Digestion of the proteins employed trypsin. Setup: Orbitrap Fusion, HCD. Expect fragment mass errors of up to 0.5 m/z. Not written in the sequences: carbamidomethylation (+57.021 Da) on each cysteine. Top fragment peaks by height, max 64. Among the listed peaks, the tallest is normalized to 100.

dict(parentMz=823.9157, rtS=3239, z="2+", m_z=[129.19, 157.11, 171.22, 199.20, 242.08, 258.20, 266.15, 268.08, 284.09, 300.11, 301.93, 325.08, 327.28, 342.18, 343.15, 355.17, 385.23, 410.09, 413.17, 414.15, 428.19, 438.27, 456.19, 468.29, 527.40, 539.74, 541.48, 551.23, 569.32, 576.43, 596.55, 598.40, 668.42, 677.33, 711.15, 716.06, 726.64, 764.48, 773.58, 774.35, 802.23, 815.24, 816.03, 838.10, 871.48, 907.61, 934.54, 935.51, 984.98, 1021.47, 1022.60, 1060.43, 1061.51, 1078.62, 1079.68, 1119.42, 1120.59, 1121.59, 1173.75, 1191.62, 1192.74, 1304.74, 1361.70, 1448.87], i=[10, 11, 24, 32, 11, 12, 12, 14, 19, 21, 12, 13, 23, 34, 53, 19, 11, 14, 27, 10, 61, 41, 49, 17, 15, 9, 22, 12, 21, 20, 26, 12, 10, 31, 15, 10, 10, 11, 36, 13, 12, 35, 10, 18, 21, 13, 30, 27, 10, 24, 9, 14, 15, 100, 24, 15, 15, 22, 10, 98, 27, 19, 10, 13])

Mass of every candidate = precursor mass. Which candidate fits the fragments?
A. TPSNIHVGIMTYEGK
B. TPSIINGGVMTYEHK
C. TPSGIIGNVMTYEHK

C, that is, TPSGIIGNVMTYEHK.

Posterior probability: 0.99
Peak assignments: [(129.19, "y1-H2O"), (171.22, "a2"), (199.20, "b2"), (258.20, "a3"), (266.15, "y2-H2O"), (268.08, "b3-H2O"), (284.09, "y2"), (325.08, "b4-H2O"), (343.15, "b4"), (413.17, "y3"), (414.15, "y3 isotope"), (428.19, "a5"), (438.27, "b5-H2O"), (456.19, "b5"), (539.74, "y9++"), (551.23, "b6-H2O"), (569.32, "b6"), (596.55, "y10++"), (677.33, "y5"), (773.58, "y14++"), (815.24, "precursor-H2O++"), (1021.47, "y8"), (1022.60, "y8 isotope"), (1060.43, "y9-H2O"), (1061.51, "y9-NH3"), (1078.62, "y9"), (1079.68, "y9 isotope"), (1191.62, "y10"), (1192.74, "y10 isotope"), (1304.74, "y11"), (1361.70, "y12")]